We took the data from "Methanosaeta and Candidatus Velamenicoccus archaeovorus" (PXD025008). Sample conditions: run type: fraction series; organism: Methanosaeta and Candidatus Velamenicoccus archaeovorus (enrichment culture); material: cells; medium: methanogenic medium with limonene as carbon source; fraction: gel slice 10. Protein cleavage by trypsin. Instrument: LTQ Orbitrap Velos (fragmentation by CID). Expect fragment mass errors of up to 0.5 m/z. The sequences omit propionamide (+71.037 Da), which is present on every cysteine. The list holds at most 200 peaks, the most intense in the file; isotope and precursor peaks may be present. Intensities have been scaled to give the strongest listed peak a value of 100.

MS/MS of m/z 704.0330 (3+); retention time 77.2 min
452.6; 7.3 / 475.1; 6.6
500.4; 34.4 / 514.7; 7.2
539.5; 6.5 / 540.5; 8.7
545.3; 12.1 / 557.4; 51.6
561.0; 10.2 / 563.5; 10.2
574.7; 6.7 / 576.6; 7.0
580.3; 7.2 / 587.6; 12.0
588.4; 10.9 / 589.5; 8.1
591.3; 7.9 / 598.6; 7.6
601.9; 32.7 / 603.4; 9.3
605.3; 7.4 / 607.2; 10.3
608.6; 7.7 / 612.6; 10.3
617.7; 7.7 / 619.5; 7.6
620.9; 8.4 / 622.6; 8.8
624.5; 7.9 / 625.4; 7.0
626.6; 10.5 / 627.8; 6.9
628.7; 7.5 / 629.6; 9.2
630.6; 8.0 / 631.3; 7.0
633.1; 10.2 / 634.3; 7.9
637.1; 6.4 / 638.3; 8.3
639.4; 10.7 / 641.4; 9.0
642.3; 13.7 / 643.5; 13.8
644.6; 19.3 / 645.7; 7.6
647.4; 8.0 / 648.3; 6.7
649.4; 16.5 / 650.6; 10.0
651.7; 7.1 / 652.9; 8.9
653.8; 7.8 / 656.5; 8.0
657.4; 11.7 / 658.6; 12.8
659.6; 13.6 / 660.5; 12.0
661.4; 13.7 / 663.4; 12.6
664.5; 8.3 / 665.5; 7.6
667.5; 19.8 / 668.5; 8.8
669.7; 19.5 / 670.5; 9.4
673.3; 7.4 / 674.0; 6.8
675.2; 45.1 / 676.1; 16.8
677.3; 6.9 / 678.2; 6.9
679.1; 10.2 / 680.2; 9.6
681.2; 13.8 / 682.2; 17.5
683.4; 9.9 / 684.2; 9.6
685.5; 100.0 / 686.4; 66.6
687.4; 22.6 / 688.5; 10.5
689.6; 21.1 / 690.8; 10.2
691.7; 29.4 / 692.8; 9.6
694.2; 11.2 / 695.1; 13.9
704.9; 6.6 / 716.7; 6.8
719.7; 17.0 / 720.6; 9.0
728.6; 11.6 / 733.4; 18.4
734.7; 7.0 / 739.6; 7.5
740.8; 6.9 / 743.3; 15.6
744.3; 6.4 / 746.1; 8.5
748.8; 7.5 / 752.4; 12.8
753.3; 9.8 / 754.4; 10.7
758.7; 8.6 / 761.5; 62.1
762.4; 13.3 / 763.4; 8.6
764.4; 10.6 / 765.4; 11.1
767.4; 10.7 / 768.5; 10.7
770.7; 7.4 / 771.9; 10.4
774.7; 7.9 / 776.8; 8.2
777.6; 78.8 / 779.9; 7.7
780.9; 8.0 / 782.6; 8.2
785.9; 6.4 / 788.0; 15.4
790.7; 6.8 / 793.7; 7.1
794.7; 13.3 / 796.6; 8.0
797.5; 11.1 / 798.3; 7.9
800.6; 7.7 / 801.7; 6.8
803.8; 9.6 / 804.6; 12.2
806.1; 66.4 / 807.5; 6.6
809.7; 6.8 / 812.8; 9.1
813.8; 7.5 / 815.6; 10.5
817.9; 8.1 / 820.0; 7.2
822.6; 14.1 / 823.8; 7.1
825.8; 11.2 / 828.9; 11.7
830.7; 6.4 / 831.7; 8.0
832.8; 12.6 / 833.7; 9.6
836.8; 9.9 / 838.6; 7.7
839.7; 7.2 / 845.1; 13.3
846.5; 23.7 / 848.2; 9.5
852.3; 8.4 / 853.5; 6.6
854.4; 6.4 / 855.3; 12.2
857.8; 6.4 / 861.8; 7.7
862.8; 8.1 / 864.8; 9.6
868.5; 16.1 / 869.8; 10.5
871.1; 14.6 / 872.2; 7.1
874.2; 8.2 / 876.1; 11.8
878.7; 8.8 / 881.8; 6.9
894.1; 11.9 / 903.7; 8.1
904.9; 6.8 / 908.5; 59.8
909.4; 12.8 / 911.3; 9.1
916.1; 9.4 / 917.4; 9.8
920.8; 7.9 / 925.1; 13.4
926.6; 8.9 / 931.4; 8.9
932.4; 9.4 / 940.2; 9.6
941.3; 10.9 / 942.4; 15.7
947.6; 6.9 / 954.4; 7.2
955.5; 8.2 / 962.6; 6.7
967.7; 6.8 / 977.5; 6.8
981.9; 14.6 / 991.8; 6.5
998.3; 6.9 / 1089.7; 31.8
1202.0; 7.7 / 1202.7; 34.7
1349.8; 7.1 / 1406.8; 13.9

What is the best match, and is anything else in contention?
YIVEEVINEIFGFGPIDR [confident, 99%]

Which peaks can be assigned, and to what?
y4 (500.4) | y5 (557.4) | b10^2+ (601.9) | y11^2+ (633.1) | b11^2+ (675.2) | y12^2+ (689.6) | b6 (733.4) | y7 (761.5) | y7 isotope (762.4) | b13^2+ (777.6) | b14^2+ (806.1) | b7 (846.5) | y8 (908.5) | y8 isotope (909.4) | b16^2+ (911.3) | b9 (1089.7) | b10 (1202.7) | b11 (1349.8) | b12 (1406.8)

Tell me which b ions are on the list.
b6, b7, b9, b10, b11, b12, b13, b14 and b16.

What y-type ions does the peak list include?
y4, y5, y7, y8, y11 and y12.